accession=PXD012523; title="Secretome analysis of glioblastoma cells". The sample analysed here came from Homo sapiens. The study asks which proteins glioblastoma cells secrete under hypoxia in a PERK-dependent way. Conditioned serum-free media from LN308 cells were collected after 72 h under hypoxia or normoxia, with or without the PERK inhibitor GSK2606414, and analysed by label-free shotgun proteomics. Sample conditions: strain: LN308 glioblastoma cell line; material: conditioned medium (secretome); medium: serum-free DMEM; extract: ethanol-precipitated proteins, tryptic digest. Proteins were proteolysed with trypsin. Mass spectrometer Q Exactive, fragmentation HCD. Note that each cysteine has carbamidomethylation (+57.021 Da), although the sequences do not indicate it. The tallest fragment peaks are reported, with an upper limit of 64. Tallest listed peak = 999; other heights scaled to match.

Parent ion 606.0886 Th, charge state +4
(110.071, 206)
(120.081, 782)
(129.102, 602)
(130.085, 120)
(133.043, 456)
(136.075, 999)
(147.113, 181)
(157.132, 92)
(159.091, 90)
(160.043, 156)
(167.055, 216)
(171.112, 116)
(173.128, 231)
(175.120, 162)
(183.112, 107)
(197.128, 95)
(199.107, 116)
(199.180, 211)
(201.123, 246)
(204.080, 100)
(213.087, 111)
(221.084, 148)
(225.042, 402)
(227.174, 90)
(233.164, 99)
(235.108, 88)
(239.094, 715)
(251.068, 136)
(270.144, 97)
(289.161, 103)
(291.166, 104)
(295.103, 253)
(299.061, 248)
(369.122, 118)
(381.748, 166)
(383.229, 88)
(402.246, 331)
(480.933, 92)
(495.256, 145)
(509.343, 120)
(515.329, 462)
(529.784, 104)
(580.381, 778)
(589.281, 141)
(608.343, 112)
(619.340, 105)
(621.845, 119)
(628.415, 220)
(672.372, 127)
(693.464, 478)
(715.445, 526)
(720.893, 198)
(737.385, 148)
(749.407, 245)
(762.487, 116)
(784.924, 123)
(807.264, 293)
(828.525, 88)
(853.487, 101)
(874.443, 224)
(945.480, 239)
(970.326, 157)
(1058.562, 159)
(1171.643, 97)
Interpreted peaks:
y1 +K: 147.113
y3 +GS: 291.166
y5 +GF: 495.256
y6 +I: 608.343
y7 +E: 737.385
y8 +H: 874.443
y9 +A: 945.480
y10 +L: 1058.562
y10^2: 529.784
y11 +L: 1171.643
y12^2 +A: 621.845
y13^2 +T: 672.372
y14^2 +P: 720.893
y14^3: 480.933
y15^2 +G: 749.407
y16^2 +A: 784.924
b5: 509.343
b6 +A: 580.381
b7 +I: 693.464
b8 +C: 853.487
y1-H2O: 129.102
y1-NH3: 130.085
internal PTA: 270.144
internal PTAL: 383.229
H immonium: 110.071
F immonium: 120.081
C(cam) immonium: 133.043
Best match: [Delta:H(2)C(2)]-KGLIAAICAGPTALLAHEIGFGSK
Probability correct: 45%
Alternative assignments: something unlisted (prob. 55%)
Measured neutral mass: 2420.325 Da